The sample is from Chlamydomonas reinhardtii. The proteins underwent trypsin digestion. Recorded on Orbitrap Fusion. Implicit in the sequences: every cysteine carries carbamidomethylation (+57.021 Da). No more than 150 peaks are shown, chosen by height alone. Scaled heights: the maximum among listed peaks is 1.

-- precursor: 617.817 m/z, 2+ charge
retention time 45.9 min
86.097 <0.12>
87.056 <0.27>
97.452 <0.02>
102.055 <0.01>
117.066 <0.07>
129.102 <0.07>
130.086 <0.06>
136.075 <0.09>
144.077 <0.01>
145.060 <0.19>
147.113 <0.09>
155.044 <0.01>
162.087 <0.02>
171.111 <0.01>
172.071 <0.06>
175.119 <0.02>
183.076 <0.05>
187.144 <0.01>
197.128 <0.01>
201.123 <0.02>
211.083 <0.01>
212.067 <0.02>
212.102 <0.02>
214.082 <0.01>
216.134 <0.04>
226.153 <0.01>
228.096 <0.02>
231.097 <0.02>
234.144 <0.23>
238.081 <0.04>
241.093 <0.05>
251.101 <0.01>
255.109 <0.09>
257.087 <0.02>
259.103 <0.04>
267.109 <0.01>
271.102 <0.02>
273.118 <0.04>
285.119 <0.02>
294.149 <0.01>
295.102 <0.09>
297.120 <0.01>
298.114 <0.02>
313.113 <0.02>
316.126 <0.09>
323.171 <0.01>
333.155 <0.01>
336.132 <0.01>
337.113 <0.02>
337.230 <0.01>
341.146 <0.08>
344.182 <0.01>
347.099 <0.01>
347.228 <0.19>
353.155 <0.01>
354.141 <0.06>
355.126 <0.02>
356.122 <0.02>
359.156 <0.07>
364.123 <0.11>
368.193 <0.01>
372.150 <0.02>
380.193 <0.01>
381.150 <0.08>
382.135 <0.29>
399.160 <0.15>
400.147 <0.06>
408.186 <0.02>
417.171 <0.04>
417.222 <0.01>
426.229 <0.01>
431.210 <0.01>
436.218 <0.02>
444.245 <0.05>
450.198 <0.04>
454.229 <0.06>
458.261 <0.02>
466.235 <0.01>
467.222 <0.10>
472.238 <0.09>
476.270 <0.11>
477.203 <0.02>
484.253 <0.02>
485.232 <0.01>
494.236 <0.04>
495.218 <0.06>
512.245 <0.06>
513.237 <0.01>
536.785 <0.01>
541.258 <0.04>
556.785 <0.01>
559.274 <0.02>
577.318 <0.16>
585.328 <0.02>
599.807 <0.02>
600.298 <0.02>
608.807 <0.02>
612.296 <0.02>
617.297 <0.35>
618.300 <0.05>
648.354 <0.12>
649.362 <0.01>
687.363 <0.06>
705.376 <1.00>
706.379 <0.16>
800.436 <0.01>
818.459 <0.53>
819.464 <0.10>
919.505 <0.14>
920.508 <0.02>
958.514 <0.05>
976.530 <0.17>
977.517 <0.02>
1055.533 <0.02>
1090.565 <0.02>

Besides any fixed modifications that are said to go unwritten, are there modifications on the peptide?
The answer is no.

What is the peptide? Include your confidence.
{"SGNGTIGATELSK": "very high"}

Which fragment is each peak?
- 86.097: imm. L/I
- 87.056: imm. N
- 102.055: imm. E
- 117.066: a2
- 129.102: y1-H2O
- 130.086: y1-NH3
- 144.077: internal GN-CO
- 145.060: b2
- 147.113: y1
- 171.111: internal IG
- 172.071: internal GN
- 201.123: internal LS
- 216.134: y2-H2O
- 231.097: internal TE
- 234.144: y2
- 241.093: b3-H2O
- 255.109: internal NGT-H2O
- 259.103: b3
- 273.118: internal NGT
- 298.114: b4-H2O
- 316.126: b4
- 344.182: y7-H2O++
- 347.228: y3
- 359.156: internal GATE
- 399.160: b5-H2O
- 400.147: b5-NH3
- 417.171: b5
- 431.210: internal TELS
- 458.261: y4-H2O
- 476.270: y4
- 512.245: b6-H2O
- 536.785: y11-H2O++
- 577.318: y5
- 608.807: precursor-H2O++
- 648.354: y6
- 649.362: y6 iso1
- 687.363: y7-H2O
- 705.376: y7
- 706.379: y7 iso1
- 818.459: y8
- 819.464: y8 iso1
- 919.505: y9
- 920.508: y9 iso1
- 958.514: y10-H2O
- 976.530: y10
- 1090.565: y11

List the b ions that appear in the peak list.
b2, b3, b4 and b5.

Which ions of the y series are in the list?
y1, y2, y3, y4, y5, y6, y7, y8, y9, y10 and y11.